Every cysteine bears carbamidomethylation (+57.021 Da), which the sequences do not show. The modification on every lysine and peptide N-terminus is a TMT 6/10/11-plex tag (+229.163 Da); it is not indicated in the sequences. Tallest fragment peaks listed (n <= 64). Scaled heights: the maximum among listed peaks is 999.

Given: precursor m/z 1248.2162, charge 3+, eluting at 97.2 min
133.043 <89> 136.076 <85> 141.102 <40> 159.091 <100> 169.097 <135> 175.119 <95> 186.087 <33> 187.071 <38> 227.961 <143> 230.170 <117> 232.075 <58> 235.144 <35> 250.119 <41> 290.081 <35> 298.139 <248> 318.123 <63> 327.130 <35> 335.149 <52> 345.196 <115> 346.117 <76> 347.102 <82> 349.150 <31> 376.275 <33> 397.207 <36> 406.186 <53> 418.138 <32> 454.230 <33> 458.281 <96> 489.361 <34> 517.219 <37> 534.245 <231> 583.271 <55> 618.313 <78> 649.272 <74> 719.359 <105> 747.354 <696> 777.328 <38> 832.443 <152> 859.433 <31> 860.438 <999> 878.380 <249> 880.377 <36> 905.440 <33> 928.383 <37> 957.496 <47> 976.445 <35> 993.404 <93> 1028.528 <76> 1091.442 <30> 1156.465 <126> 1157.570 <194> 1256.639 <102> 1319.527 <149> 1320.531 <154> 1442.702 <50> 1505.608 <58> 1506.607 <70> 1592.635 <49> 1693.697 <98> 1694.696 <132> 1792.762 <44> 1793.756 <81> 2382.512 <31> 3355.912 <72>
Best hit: DICEIPAEVGECANYVTSWYYDTQDQACR, probability 0.99
PTMs: only the fixed ones; Error: +1.2 ppm; Bond coverage: 24 of 28; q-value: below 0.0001; Source protein: Papilin (Ppn, Q868Z9); Location: 1847-1875; Organism: Drosophila melanogaster; Neutral mass: 3741.627 Da; Residues the ladder does not order: G10-E11, C12-Y15
Interpreted peaks:
133.043 <89>(C(cam) immonium) 136.076 <85>(Y immonium) 141.102 <40>(int PA-CO) 159.091 <100>(W immonium) 169.097 <135>(int PA) 175.119 <95>(y(1)+) 186.087 <33>(int AN) 187.071 <38>(int GE) 227.961 <143>(unassigned) 230.170 <117>(intact tag) 232.075 <58>(int CA) 235.144 <35>(unassigned) 250.119 <41>(unassigned) 290.081 <35>(int CE) 298.139 <248>(int PAE) 318.123 <63>(y(2)-NH3+) 327.130 <35>(unassigned) 335.149 <52>(y(2)+) 345.196 <115>(b(1)+) 346.117 <76>(int CAN) 347.102 <82>(int GEC) 349.150 <31>(int ANY) 376.275 <33>(unassigned) 397.207 <36>(int PAEV) 406.186 <53>(y(3)+) 418.138 <32>(int GECA) 454.230 <33>(int PAEVG) 458.281 <96>(b(2)+) 489.361 <34>(unassigned) 517.219 <37>(y(4)-NH3+) 534.245 <231>(y(4)+) 583.271 <55>(int PAEVGE) 618.313 <78>(b(3)+) 649.272 <74>(y(5)+) 719.359 <105>(a(4)+) 747.354 <696>(b(4)+) 777.328 <38>(y(6)+) 832.443 <152>(a(5)+) 859.433 <31>(unassigned) 860.438 <999>(b(5)+) 878.380 <249>(y(7)+) 880.377 <36>(unassigned) 905.440 <33>(unassigned) 928.383 <37>(unassigned) 957.496 <47>(b(6)+) 976.445 <35>(unassigned) 993.404 <93>(y(8)+) 1028.528 <76>(b(7)+) 1091.442 <30>(unassigned) 1156.465 <126>(y(9)+) 1157.570 <194>(b(8)+) 1256.639 <102>(b(9)+) 1319.527 <149>(y(10)+) 1320.531 <154>(y(10)+ iso1) 1442.702 <50>(b(11)+) 1505.608 <58>(y(11)+) 1506.607 <70>(y(11)+ iso1) 1592.635 <49>(y(12)+) 1693.697 <98>(y(13)+) 1694.696 <132>(y(13)+ iso1) 1792.762 <44>(y(14)+) 1793.756 <81>(y(14)+ iso1) 2382.512 <31>(unassigned) 3355.912 <72>(unassigned)

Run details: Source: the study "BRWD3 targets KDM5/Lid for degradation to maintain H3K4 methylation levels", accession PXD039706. The analysed material came from Drosophila melanogaster. Recorded for this sample: material: embryos; time: 18-24 h after egg laying; extract: anti-HA immunoprecipitation; mixed conditions: BRWD3-HA IP and Oregon-R control IP, 3 replicates each. The peptides result from digestion with trypsin. Instrument = Orbitrap Fusion; fragmentation = HCD.